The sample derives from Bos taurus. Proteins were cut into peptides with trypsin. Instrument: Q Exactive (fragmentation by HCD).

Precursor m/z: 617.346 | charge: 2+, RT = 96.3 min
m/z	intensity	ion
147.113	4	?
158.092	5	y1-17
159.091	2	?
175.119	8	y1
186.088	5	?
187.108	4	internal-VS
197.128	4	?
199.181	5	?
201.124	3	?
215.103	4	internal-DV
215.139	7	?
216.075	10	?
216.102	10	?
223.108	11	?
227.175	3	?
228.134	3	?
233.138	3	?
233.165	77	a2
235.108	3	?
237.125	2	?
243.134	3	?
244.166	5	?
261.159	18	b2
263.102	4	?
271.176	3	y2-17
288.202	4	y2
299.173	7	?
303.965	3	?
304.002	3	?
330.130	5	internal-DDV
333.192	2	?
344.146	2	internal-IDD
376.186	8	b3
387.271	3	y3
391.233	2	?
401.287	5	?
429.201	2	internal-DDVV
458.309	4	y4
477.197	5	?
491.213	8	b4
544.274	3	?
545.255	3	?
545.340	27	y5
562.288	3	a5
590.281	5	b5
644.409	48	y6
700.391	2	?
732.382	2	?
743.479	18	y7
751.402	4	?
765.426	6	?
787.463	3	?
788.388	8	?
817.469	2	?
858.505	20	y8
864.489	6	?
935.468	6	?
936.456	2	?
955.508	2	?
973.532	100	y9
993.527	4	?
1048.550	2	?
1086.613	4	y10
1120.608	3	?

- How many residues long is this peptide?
  11 residues.

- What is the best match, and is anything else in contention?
  FIDDVVSAVLR
Confidence: 0.99
Alternative assignments: none in contention

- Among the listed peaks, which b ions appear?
  b2, b3, b4 and b5.